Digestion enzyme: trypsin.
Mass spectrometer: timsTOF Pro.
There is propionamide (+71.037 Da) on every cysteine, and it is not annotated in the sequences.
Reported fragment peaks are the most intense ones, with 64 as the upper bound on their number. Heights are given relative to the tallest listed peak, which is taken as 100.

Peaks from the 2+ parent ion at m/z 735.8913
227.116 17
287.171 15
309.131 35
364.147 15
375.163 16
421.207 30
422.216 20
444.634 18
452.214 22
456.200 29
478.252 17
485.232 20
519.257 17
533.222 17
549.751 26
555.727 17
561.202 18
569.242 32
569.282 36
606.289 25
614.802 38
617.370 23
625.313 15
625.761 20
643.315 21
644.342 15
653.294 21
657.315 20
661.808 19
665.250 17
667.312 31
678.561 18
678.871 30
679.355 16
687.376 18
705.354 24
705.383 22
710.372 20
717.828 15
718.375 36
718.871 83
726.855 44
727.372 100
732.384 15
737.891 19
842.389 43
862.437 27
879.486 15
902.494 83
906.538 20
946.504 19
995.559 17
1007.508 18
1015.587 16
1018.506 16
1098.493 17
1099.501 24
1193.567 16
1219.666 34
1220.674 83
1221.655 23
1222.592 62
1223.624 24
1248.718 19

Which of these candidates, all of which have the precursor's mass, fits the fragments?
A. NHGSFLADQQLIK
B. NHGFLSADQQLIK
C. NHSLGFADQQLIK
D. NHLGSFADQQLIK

NHGFLSADQQLIK, option B. Counting the matched b and y ions gives 7 for A, 11 for B, 6 for C and 7 for D.

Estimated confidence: confident
Annotated peaks: 309.131 -> b3, 456.200 -> b4, 485.232 -> internal DQQL, 549.751 -> b10++, 569.282 -> b5, 606.289 -> b11++, 678.871 -> y12++, 727.372 -> p-NH3++, 842.389 -> b8, 902.494 -> y8, 1015.587 -> y9, 1098.493 -> b10, 1193.567 -> b11-H2O, 1219.666 -> y11